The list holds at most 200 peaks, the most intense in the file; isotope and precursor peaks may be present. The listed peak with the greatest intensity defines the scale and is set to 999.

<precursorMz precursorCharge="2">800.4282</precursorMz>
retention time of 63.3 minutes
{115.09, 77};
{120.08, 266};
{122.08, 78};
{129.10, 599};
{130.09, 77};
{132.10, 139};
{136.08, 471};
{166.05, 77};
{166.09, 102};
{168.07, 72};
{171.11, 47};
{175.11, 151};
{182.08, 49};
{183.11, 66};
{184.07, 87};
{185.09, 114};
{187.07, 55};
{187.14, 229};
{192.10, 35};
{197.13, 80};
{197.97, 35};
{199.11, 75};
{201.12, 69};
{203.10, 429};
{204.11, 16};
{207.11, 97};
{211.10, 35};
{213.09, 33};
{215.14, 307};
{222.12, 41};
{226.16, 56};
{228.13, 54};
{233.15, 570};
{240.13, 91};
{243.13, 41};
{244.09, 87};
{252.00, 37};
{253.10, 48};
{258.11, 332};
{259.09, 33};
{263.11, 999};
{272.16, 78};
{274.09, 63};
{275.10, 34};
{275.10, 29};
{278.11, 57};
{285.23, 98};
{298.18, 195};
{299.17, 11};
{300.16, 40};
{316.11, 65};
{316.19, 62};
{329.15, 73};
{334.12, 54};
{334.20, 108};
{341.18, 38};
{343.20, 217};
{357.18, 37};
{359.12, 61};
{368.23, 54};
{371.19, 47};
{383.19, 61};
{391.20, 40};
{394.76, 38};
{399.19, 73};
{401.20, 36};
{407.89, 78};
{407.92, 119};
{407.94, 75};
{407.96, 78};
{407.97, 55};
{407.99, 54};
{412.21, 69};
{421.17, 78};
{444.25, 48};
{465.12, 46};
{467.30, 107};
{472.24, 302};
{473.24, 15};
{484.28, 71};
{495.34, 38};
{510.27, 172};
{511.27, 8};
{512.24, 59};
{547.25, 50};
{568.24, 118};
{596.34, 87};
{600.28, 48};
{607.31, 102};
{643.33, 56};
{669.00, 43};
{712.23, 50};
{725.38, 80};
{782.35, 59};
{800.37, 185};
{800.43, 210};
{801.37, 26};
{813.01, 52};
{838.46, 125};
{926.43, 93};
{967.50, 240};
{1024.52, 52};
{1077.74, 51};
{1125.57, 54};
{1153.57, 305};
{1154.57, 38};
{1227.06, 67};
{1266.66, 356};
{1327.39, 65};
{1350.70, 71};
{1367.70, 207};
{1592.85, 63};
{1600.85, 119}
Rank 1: [Gln->pyro-Glu]-QKKVEELEGEITTL
Certainty: 0.99
Other contenders: none close
Mass error: +1.0 ppm | Bonds covered: 12 of 13 | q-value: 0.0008 | Source protein: Bone marrow stromal antigen 2 (BST2, Q10589) | Protein positions: 110-123 | Species: Homo sapiens | Neutral mass: 1598.842 Da
Fragment ions: y1 (132.10), y2-H2O (215.14), b2-H2O (222.12), y2 (233.15), b2 (240.13), LEG internal (300.16), EGE internal (316.11), y3-H2O (316.19), y3 (334.20), b3 (368.23), GEIT internal (401.20), b4 (467.30), b5 (596.34), b6 (725.38), precursor++ (800.43), b7 (838.46), b8 (967.50), b9 (1024.52), a10 (1125.57), b10 (1153.57), b10 isotope (1154.57), b11 (1266.66), b12 (1367.70)

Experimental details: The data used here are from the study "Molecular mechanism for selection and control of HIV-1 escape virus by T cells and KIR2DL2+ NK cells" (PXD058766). The study covers Homo sapiens and Human immunodeficiency virus 1. Sample conditions: strain: CD4.221-C*12:02; material: B lymphoblastoid cells; treatment: HIV-1 NL4-3 PolV472A infection; genotype: virus Pol V472A mutant; time: 3 days post infection; extract: HLA class I peptides (W6/32 immunoprecipitation); fraction: odd fraction pool. No protease digestion was performed before the peptides were measured. The instrument used was Q Exactive HF.